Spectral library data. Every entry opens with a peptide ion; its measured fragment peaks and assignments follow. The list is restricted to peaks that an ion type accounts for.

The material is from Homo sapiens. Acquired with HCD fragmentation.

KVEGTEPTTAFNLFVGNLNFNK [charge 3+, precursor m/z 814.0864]
120.081 100 immonium F
129.102 51 y1-H2O
147.112 9 y1
200.139 10 NL-CO internal
228.134 10 NL internal
261.156 27 y2
262.118 27 FN internal
357.214 7 b3
375.202 10 y6^2
408.224 17 y3
463.234 7 b9-H2O^2
498.753 11 b10-H2O^2
515.283 7 b5
522.267 21 y4
629.304 7 b12-H2O^2
632.303 8 PTTAFN internal
635.351 9 y5
638.313 10 b12^2
644.327 25 b6
694.854 25 b13^2
749.393 10 y6
789.390 8 y7-NH3
806.414 76 y7
842.424 7 b8
905.483 47 y8
925.461 8 b9-H2O
943.475 9 b9
1014.507 33 b10
1052.552 37 y9
1161.568 10 b11
1165.627 7 y10
1275.621 15 b12
Match confidence: firm, 99%

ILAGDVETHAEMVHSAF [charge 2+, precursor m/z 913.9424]
110.071 77 immonium H
199.181 100 a2
225.099 29 HS internal
227.176 93 b2
237.135 13 VH internal
244.093 19 AGD internal
298.213 13 b3
343.161 15 AGDV internal
357.177 14 LAGD internal
443.204 23 y4-H2O
461.215 45 y4
469.188 13 HAEM internal
470.262 16 b5
1007.517 14 b10
1028.464 20 y9
1129.514 17 y10
1136.562 36 b11
1258.558 20 y11
1267.601 32 b12
1366.668 56 b13
1600.705 23 y15
Match confidence: firm, 99%